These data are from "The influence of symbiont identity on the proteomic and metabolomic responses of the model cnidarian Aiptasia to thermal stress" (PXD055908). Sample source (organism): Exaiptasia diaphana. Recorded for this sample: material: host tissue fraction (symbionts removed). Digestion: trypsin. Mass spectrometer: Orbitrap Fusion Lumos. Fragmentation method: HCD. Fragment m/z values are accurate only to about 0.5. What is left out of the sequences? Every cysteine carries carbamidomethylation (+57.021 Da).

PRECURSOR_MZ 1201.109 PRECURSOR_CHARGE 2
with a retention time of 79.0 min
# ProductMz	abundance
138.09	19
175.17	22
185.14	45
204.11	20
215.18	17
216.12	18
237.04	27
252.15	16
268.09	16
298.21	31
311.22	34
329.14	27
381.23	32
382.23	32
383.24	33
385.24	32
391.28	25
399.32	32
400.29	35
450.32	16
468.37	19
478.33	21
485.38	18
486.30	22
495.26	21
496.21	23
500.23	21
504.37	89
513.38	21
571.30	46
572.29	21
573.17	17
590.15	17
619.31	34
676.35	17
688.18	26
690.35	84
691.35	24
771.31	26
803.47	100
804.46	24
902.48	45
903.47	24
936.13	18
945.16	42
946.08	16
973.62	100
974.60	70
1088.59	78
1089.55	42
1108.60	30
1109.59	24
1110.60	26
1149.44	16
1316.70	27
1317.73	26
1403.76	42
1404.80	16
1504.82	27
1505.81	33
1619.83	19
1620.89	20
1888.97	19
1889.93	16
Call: LAITNPTADTSDIDAVIADLSER (0.99)
Molecular formula: C101H169N27O40; Monoisotopic mass: 2400.2020 Da; Explained intensity: 64%; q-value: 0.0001; Source protein: Dystonin-like (A0A913WYD5); Protein positions: 7167-7189; Precursor neutral mass: 2400.203 Da
Matched peaks: 175.17 is y_1, 185.14 is b_2, 298.21 is b_3, 381.23 is b_4-H2O, 391.28 is y_3, 399.32 is b_4, 485.38 is a_5, 486.30 is y_4-H2O, 495.26 is b_5-H2O, 496.21 is b_5-NH3, 504.37 is y_4, 513.38 is b_5, 619.31 is y_5, 690.35 is y_6, 691.35 is y_6 13C, 803.47 is y_7, 804.46 is y_7 13C, 902.48 is y_8, 903.47 is y_8 13C, 936.13 is y_18-H2O++, 945.16 is y_18++, 973.62 is y_9, 974.60 is y_9 13C, 1088.59 is y_10, 1089.55 is y_10 13C, 1316.70 is y_12, 1317.73 is y_12 13C, 1403.76 is y_13, 1404.80 is y_13 13C, 1504.82 is y_14, 1619.83 is y_15, 1620.89 is y_15 13C, 1888.97 is y_18, 1889.93 is y_18 13C